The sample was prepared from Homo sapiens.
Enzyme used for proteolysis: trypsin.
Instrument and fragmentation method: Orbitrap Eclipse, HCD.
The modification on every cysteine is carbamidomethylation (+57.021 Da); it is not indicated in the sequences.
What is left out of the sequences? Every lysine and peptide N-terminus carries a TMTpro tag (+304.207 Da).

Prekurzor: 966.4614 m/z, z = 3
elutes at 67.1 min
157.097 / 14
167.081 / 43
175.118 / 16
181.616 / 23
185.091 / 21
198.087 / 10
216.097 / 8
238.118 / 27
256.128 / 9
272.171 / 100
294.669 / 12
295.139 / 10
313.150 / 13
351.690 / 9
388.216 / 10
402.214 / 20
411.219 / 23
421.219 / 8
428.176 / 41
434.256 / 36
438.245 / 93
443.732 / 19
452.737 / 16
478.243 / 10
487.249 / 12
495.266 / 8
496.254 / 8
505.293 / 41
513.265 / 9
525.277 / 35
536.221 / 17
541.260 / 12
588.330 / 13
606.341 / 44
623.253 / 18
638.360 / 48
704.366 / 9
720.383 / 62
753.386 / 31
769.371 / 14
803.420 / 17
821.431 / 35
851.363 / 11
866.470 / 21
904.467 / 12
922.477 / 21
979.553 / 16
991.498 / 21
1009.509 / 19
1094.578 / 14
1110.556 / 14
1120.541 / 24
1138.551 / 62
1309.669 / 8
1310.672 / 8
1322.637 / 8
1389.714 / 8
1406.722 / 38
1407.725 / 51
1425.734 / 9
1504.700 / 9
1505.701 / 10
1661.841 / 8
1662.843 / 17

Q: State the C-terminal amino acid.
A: R = arginine.

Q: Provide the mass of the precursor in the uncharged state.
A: The neutral mass is 2896.362 Da, from (m/z − 1.00728) × 3.

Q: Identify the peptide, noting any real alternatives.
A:
- EATNTTSEPSAPSQDLLDLSPS[Phospho]PR	high, 99%

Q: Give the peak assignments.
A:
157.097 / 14 int(PS-CO)
167.081 / 43 int(PS-H2O)
175.118 / 16 y(1)
181.616 / 23 none
185.091 / 21 int(PS)
198.087 / 10 int(TN-H2O)
216.097 / 8 int(TN)
238.118 / 27 int(PSA-H2O)
256.128 / 9 int(PSA)
272.171 / 100 y(2)
294.669 / 12 none
295.139 / 10 int(PSQ-H2O)
313.150 / 13 int(PSQ)
351.690 / 9 none
388.216 / 10 none
402.214 / 20 none
411.219 / 23 none
421.219 / 8 none
428.176 / 41 int(PSQD)
434.256 / 36 b(1)
438.245 / 93 y(4)-H3PO4
443.732 / 19 none
452.737 / 16 none
478.243 / 10 none
487.249 / 12 none
495.266 / 8 none
496.254 / 8 none
505.293 / 41 b(2)
513.265 / 9 none
525.277 / 35 y(5)-H3PO4
536.221 / 17 y(4)
541.260 / 12 int(PSQDL)
588.330 / 13 b(3)-H2O
606.341 / 44 b(3)
623.253 / 18 y(5)
638.360 / 48 y(6)-H3PO4
704.366 / 9 none
720.383 / 62 b(4)
753.386 / 31 y(7)-H3PO4
769.371 / 14 none
803.420 / 17 b(5)-H2O
821.431 / 35 b(5)
851.363 / 11 y(7)
866.470 / 21 y(8)-H3PO4
904.467 / 12 b(6)-H2O
922.477 / 21 b(6)
979.553 / 16 y(9)-H3PO4
991.498 / 21 b(7)-H2O
1009.509 / 19 b(7)
1094.578 / 14 y(10)-H3PO4
1110.556 / 14 a(8)
1120.541 / 24 b(8)-H2O
1138.551 / 62 b(8)
1309.669 / 8 y(12)-H3PO4
1310.672 / 8 y(12)-H3PO4+i
1322.637 / 8 b(10)
1389.714 / 8 none
1406.722 / 38 y(13)-H3PO4
1407.725 / 51 y(13)-H3PO4+i
1425.734 / 9 none
1504.700 / 9 y(13)
1505.701 / 10 y(13)+i
1661.841 / 8 y(16)-H3PO4
1662.843 / 17 none